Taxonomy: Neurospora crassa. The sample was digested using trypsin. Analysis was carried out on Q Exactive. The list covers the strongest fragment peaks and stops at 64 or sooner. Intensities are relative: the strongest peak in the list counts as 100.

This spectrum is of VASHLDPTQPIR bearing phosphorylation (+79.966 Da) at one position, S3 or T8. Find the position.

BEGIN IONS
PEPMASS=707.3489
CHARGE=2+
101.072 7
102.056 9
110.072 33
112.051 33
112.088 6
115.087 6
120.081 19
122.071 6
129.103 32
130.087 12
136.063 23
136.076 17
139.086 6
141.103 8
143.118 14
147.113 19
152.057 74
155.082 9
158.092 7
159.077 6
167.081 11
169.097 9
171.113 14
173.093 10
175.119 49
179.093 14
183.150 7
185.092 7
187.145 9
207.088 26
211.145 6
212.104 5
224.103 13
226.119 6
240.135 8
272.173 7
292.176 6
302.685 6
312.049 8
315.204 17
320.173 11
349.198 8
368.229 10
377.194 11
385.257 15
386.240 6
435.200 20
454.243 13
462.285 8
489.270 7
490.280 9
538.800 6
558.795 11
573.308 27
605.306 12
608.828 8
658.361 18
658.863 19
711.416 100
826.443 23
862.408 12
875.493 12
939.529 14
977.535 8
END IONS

The peptide is VAS(ph)HLDPTQPIR; the site is S3. Modification at S3 explains y6 at 711.416, y7 at 826.443 and y8 at 939.529; modification at T8 does not.

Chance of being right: 0.99
Fragment annotation:
* 711.42 = y6
* 175.12 = y1
* 110.07 = immonium H
* 573.31 = y10-98^2
* 826.44 = y7
* 658.86 = prec-98^2+i
* 658.36 = prec-98^2
* 385.26 = y3
* 939.53 = y8
* 171.11 = b2
* 143.12 = a2
* 605.31 = b6-98
* 377.19 = b4-98
* 368.23 = y3-17
* 490.28 = b5-98
* 240.14 = b3-98
* 608.83 = y11-98^2
* 101.07 = immonium Q
* 158.09 = y1-17
* 112.09 = immonium R-17
* 538.80 = y9^2